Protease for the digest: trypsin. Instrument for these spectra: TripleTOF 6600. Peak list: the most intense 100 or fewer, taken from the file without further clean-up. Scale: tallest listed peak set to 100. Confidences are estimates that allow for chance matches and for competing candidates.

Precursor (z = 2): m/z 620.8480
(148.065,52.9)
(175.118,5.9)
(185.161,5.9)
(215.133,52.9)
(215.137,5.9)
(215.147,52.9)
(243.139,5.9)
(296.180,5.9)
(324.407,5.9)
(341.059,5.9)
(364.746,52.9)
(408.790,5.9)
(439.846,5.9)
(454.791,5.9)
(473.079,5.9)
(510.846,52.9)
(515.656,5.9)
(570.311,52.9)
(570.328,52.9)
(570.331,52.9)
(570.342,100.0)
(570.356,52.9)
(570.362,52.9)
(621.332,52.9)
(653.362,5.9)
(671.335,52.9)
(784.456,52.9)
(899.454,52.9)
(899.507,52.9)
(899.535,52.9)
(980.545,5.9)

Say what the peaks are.
y1 = 175.118; y5 = 570.331; y7 = 784.456; y8 = 899.507; b2 = 243.139; b5 = 570.311; b6 = 671.335; y9-H2O = 980.545; b6-H2O = 653.362; a2 = 215.137

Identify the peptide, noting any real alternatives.
ELVDLTPGQLR
Chance of being right: 99%

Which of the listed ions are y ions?
y1, y5, y7 and y8.